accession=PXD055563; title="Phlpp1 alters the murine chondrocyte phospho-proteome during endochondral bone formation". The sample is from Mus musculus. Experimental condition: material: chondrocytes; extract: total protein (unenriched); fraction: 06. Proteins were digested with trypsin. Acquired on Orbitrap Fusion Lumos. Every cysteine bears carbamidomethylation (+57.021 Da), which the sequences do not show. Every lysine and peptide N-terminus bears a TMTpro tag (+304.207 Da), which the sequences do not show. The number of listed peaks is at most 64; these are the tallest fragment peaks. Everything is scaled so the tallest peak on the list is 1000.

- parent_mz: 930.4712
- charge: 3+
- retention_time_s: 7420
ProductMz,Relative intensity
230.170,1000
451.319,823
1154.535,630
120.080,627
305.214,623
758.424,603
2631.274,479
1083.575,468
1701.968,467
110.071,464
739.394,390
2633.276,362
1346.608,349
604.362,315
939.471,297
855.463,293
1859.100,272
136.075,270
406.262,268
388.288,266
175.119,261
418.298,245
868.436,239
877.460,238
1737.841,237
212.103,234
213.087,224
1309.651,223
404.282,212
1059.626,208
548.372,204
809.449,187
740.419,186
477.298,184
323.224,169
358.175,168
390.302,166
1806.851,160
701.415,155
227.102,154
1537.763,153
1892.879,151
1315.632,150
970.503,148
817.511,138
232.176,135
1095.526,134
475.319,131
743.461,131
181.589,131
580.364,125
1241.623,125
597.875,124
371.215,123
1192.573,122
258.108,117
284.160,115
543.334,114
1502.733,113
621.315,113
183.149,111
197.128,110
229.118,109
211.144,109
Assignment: TAFDEAIAELDTLNEESYK, carrying a sodium ion in place of a proton (+21.982 Da) at an undetermined site
How sure: fairly high, 90%
From protein: 14-3-3 protein beta/alpha (Ywhab, Q9CQV8) | Location: 196-214 | Neutral mass: 2788.392 Da
Assigned peaks:
ion	m/z
y1	451.319
y3	701.415
y6	1095.526
y8	1309.651
y10	1537.763
y12	1737.841
y18²⁺	1192.573
b1	406.262
b2	477.298
b4	739.394
b5	868.436
b6	939.471
imm F	120.080
imm Y	136.075
tag ion	305.214